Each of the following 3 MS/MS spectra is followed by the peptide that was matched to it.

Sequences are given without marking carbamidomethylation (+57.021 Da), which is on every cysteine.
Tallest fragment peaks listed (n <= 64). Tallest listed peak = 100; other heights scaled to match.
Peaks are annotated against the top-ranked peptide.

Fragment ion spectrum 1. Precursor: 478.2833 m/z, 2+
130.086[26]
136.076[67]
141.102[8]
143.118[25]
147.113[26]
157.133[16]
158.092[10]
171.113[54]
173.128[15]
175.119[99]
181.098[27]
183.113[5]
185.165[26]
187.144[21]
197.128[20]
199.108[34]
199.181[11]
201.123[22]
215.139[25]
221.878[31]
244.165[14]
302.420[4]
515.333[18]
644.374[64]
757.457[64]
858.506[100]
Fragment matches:
175.12 y1
515.33 y4
644.37 y5
757.46 y6
858.51 y7
199.11 b2
158.09 y1-NH3
181.10 b2-H2O
171.11 a2
187.14 internal TI-CO
197.13 internal TI-H2O
215.14 internal TI
Suggested sequence: PTIQ(+0.98)QLVR
P(correct): 95%
PTMs: deamidation on Q4
Measured neutral mass: 954.552 Da
Residues the ladder does not order: Q5-V7

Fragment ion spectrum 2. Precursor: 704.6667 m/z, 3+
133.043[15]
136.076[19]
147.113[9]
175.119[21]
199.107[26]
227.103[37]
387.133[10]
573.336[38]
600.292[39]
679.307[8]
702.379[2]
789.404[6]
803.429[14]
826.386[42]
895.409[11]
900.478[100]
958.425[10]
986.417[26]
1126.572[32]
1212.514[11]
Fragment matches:
175.12 y1
573.34 y5
702.38 y6
803.43 y7
900.48 y8
1126.57 y10
600.29 b5
826.39 b7
986.42 b8
1212.51 b10
958.43 a8
199.11 internal PT
227.10 internal PE
387.13 internal CPE
133.04 C(cam) immonium
Suggested sequence: RPVSCPECPEPTQ(+0.98)PTVTR
P(correct): 90%
PTMs: deamidation on Q13
Measured neutral mass: 2110.978 Da
Residues the ladder does not order: R1-C5, P6-E7, P9-E10, P14-T17

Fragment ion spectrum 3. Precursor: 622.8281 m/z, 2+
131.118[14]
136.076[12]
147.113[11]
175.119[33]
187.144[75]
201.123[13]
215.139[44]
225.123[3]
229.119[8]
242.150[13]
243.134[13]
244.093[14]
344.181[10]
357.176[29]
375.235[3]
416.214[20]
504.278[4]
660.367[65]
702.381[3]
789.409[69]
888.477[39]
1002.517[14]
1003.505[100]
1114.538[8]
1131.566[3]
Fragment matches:
175.12 y1
375.24 y3
504.28 y4
660.37 y6
789.41 y7
888.48 y8
1003.51 y9
1131.57 y10
242.15 b2
357.18 b3
1114.54 y10-NH3
225.12 b2-NH3
201.12 internal VT
229.12 internal VE
244.09 internal QN(+0.98)
Suggested sequence: IQN(+0.98)VEGVEVTR
P(correct): 95%
PTMs: deamidation on N3
Measured neutral mass: 1243.642 Da
Residues the ladder does not order: G6-V7, V9-T10

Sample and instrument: Cleaved with trypsin. Instrument for these spectra: Q Exactive.